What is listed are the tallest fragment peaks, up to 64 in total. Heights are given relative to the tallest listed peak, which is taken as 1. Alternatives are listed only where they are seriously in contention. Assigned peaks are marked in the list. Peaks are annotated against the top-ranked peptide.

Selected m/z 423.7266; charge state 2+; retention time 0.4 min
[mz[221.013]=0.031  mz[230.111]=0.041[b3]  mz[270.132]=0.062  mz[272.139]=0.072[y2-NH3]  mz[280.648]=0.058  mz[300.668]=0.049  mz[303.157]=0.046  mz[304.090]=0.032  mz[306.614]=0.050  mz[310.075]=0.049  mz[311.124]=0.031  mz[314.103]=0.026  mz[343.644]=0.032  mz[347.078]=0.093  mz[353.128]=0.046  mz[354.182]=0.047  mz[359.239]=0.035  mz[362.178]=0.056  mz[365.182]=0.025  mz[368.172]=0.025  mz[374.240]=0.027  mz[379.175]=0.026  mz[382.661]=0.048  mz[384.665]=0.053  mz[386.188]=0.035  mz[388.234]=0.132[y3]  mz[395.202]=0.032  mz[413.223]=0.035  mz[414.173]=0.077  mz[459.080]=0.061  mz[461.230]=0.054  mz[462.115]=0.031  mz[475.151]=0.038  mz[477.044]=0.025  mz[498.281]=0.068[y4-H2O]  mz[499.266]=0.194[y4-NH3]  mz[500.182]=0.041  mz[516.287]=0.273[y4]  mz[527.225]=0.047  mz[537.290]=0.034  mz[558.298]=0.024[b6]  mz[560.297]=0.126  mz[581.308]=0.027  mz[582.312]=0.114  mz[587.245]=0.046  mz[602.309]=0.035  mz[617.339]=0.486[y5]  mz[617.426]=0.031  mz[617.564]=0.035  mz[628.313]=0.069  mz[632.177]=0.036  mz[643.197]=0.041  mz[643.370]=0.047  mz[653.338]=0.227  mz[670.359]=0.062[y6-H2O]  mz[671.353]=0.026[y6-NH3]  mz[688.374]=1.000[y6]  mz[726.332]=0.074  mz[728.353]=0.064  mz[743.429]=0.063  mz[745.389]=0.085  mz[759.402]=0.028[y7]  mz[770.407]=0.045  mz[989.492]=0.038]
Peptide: SAATQVNR, very strong, 99%
Mods: none
Bonds covered: 6 of 7
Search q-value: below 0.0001
From protein: Protein involved in gliding motility SprD (SAMN05444388_108159, A0A1M5RII7)
Taxon: Flavobacterium johnsoniae
Precursor neutral mass: 845.439 Da

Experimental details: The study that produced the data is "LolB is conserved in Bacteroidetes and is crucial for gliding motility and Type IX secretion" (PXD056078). Derived from Flavobacterium johnsoniae. Digestion enzyme: trypsin. Run on timsTOF Pro.